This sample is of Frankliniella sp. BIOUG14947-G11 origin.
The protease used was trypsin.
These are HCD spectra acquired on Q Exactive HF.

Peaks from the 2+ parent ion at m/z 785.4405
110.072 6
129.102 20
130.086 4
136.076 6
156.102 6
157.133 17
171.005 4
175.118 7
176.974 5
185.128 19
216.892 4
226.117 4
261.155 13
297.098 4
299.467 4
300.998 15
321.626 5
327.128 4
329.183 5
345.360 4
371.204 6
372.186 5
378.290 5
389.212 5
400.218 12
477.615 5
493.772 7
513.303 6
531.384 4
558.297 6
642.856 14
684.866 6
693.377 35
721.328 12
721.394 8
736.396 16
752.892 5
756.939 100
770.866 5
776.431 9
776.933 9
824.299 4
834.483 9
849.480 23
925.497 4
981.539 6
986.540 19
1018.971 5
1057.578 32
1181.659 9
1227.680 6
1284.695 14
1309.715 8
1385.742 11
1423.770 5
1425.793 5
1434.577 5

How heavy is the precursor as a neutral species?
Computed: 1568.866 Da. Method: (m/z − 1.00728) × 2.

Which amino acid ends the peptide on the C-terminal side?
Lysine, written K.

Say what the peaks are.
261.155 (y2 +NK) | 389.212 (y3 +Q) | 736.396 (y5 +FK(+72.02)) | 849.480 (y6 +L) | 986.540 (y7 +H) | 493.772 (y7^2) | 1057.578 (y8 +A) | 1227.680 (y10 +GI) | 1284.695 (y11 +G) | 642.856 (y11^2) | 1385.742 (y12 +T) | 693.377 (y12^2) | 185.128 (b2 +AL) | 400.218 (b5 +TGG) | 513.303 (b6 +I) | 721.394 (b8 +AH) | 834.483 (b9 +L) | 981.539 (b10 +F) | 1181.659 (b11 +K(+72.02)) | 1309.715 (b12 +Q) | 1423.770 (b13 +N) | 129.102 (y1-18) | 130.086 (y1-17) | 371.204 (y3-18) | 372.186 (y3-17) | 684.866 (y12-17^2) | 157.133 (a2) | 776.431 (precursor-18^2) | 776.933 (precursor-17^2) | 329.183 (int(K(+72.02)Q)) | 110.072 (Imm-H)

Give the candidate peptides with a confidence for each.
ALTGGIAHLFK(+72.02)QNK, 90%

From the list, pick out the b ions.
b2, b5, b6, b8, b9, b10, b11, b12 and b13.

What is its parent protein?
Dihydrolipoyl dehydrogenase (LOC113213499, A0A9C6WWR8, Frankliniella occidentalis), residues 132 to 145 (other genes whose proteins hold it: 1).

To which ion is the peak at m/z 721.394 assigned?
The peak at m/z 721.394 comes from b8, that is, the first 8 residues (ALTGGIAH), charge 1+.